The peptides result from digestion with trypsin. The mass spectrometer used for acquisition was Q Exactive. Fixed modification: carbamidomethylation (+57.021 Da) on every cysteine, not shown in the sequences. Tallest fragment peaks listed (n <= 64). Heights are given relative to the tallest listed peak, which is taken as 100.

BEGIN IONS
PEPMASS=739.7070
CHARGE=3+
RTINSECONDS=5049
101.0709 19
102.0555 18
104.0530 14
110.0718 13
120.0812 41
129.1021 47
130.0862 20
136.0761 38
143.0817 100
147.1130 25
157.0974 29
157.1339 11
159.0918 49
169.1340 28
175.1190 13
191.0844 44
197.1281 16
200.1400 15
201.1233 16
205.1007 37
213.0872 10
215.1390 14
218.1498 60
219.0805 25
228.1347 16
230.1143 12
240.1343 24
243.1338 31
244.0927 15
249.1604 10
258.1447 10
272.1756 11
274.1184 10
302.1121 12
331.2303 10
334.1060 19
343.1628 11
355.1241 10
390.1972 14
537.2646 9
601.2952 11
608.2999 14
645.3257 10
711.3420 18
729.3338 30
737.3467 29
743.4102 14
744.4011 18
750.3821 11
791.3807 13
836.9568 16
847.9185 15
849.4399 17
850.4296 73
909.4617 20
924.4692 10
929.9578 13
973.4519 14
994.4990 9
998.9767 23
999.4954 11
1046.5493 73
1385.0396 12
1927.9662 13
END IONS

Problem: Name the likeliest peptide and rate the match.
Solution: GSLEDQVVQTNPVLEAFGN[Deamidated]AK 98%

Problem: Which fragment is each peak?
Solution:
101.0709	Imm-Q
102.0555	Imm-E
120.0812	Imm-F
129.1021	y1-H2O
130.0862	y1-NH3
147.1130	y1
200.1400	y2-H2O
201.1233	y2-NH3
218.1498	y2
240.1343	b3-H2O
244.0927	int GN[Deamidated]A
258.1447	b3
343.1628	int DQV
390.1972	y4
537.2646	y5
608.2999	y6
729.3338	b7
737.3467	y7
849.4399	y16-H2O++
850.4296	y8
1046.5493	y10

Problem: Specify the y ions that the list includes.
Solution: y1, y2, y4, y5, y6, y7, y8 and y10.

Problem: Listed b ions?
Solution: b3 and b7.

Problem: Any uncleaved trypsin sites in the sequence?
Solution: None present.

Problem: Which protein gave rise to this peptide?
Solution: Myosin heavy chain, muscle (Mhc, P05661), residues 213 to 233; number of other genes with the same peptide: 2.